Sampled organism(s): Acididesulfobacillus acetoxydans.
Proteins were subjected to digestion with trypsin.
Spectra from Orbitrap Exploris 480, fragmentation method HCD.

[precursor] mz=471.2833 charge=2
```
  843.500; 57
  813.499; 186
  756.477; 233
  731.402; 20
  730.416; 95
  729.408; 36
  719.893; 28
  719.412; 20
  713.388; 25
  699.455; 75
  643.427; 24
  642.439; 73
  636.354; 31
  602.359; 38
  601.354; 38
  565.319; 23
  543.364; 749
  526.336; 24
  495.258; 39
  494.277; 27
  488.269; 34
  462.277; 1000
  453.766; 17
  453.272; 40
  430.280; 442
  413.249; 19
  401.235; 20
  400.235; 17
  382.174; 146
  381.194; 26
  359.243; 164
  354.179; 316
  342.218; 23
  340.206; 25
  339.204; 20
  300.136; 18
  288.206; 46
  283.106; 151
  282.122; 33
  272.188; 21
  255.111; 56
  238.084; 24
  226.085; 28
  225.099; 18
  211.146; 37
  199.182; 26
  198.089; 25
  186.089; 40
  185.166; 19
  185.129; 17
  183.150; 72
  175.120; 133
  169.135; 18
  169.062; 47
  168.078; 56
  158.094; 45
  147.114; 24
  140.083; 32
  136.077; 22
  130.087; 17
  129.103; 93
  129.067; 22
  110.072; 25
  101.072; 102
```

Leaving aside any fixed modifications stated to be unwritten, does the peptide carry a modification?
Modifications to report: none.

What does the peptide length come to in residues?
10 amino acid residues.

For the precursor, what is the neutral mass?
The m/z less the proton mass (1.00728), all multiplied by 2, is 940.552 Da.

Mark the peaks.
175.120 y1 +R; 288.206 y2 +L; 359.243 y3 +A; 430.280 y4 +A; 543.364 y5 +L; 272.188 y5^2; 642.439 y6 +V; 699.455 y7 +G; 756.477 y8 +G; 813.499 y9 +G; 186.089 b2 +QG; 300.136 b4 +GG; 342.218 y3-17; 413.249 y4-17; 526.336 y5-17; 168.078 b2-18; 169.062 b2-17; 225.099 b3-18; 226.085 b3-17; 282.122 b4-18; 283.106 b4-17; 381.194 b5-18; 382.174 b5-17; 494.277 b6-18; 495.258 b6-17; 565.319 b7-18; 636.354 b8-18; 101.072 a1; 158.094 a2; 462.277 p-18^2; 185.129 int. LA

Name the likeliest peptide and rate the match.
QGGGVLAALR
Chance of being right: 99%